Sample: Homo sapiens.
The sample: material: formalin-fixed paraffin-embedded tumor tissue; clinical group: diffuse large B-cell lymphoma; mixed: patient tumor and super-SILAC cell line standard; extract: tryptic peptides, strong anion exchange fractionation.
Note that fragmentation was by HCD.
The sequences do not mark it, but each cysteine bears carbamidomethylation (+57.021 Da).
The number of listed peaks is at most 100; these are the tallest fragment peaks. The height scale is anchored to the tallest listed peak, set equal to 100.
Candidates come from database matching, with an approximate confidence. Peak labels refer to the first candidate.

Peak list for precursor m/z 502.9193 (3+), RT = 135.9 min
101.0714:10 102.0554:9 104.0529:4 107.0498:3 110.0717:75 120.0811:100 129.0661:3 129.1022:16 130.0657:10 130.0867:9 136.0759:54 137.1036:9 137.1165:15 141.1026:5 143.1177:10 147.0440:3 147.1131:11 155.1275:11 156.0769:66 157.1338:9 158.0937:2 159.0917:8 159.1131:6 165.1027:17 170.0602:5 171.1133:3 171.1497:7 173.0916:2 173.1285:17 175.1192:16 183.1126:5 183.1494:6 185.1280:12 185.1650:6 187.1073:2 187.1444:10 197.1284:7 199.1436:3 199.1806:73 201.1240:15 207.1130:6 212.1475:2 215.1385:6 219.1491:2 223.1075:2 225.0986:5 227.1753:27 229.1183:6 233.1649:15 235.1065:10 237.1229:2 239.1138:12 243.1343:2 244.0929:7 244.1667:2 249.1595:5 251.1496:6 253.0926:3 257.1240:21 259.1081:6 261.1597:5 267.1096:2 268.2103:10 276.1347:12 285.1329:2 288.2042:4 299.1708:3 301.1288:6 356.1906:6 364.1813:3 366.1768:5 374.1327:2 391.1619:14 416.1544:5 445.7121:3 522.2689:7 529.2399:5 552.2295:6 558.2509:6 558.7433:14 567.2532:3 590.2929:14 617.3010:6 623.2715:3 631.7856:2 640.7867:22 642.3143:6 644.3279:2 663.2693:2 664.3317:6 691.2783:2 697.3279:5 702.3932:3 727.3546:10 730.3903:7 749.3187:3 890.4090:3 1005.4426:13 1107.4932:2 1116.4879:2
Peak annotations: 156.0769 y1, 257.1240 y2, 129.0661 y2++, 356.1906 y3, 590.2929 y5, 727.3546 y6, 364.1813 y6++, 890.4090 y7, 445.7121 y7++, 1005.4426 y8, 567.2532 y9++, 640.7867 y10++, 697.3279 y11++, 227.1753 b2, 239.1138 y2-H2O, 1116.4879 y9-NH3, 558.2509 y9-H2O++, 558.7433 y9-NH3++, 631.7856 y10-H2O++, 617.3010 b10-NH3++, 199.1806 a2, 173.1285 internal-VT-CO, 183.1126 internal-VT-H2O, 201.1240 internal-VT, 207.1130 internal-SF-CO, 225.0986 internal-HS, 233.1649 internal-LF-CO, 235.1065 internal-SF, 244.0929 internal-QD, 261.1597 internal-LF, 276.1347 internal-FQ, 301.1288 internal-YH, 391.1619 internal-FQD, 416.1544 internal-DYH, 101.0714 imm Q, 110.0717 imm H, 120.0811 imm F, 136.0759 imm Y
Interpretation: ILFQDYHSFVTH
Estimated probability: 99%
PTMs: none | Theoretical neutral mass: 1505.7303 Da | Species: Homo sapiens